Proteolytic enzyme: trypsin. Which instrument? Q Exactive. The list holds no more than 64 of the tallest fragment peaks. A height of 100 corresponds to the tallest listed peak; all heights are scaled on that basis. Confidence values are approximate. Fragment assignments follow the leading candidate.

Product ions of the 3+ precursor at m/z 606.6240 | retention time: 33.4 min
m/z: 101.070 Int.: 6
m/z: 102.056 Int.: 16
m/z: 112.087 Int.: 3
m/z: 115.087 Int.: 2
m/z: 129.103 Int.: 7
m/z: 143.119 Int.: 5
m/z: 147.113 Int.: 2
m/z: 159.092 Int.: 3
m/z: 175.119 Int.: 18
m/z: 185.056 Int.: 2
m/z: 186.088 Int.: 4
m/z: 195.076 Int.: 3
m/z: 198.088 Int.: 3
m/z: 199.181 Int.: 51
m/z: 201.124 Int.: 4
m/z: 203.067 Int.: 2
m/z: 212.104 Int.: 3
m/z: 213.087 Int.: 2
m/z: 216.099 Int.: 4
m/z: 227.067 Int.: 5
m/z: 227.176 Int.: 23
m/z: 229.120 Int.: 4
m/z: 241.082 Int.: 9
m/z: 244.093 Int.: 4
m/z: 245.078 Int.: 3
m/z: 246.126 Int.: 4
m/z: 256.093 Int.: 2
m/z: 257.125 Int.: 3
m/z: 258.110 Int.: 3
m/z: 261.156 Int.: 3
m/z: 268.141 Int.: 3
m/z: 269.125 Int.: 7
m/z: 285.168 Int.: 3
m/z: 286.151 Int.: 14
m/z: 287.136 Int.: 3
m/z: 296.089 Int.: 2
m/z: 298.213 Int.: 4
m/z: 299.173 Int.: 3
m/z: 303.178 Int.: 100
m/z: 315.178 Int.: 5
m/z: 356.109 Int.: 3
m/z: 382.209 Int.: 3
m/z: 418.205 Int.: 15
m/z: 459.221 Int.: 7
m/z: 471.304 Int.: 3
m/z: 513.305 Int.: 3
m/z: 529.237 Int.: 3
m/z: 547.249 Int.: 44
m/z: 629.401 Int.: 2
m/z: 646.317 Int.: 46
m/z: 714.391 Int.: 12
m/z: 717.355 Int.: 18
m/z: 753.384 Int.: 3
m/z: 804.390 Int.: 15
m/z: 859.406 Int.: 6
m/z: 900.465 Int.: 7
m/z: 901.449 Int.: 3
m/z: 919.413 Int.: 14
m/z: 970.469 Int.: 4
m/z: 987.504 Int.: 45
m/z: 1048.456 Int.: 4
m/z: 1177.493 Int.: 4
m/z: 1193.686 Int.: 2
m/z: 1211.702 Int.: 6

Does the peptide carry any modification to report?
None.

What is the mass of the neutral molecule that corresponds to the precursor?
1816.850 Da, i.e. (m/z − 1.00728) × 3.

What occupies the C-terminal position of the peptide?
Arginine (R).

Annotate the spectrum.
{"imm(Q)": 101.070, "imm(E)": 102.056, "imm(R-NH3)": 112.087, "y1+": 175.119, "int DS-H2O": 185.056, "int AN": 186.088, "int NT-H2O": 198.088, "a2+": 199.181, "int VE-CO": 201.124, "int DS": 203.067, "int NT": 216.099, "int ED-H2O": 227.067, "b2+": 227.176, "int VE": 229.120, "int DQ": 244.093, "int ED": 245.078, "int QE": 258.110, "int ANT-H2O": 269.125, "y2-H2O+": 285.168, "y2-NH3+": 286.151, "int ANT": 287.136, "b3+": 298.213, "int LAN": 299.173, "y2+": 303.178, "y3+": 418.205, "b5+": 513.305, "y4-H2O+": 529.237, "y4+": 547.249, "y5+": 646.317, "y6+": 717.355, "b7-NH3+": 753.384, "y7+": 804.390, "y8+": 919.413, "y9+": 1048.456, "y10+": 1177.493}

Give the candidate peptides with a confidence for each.
ILANTQEEDSAVEDQR
Probability correct: 0.99
Alternative assignments: none in contention
Probably co-isolated: LISWNERPAK (2+, m/z 607.34): y1+ 147.113, y4+ 471.304, y6+ 714.391, y7+ 900.465, y8+ 987.504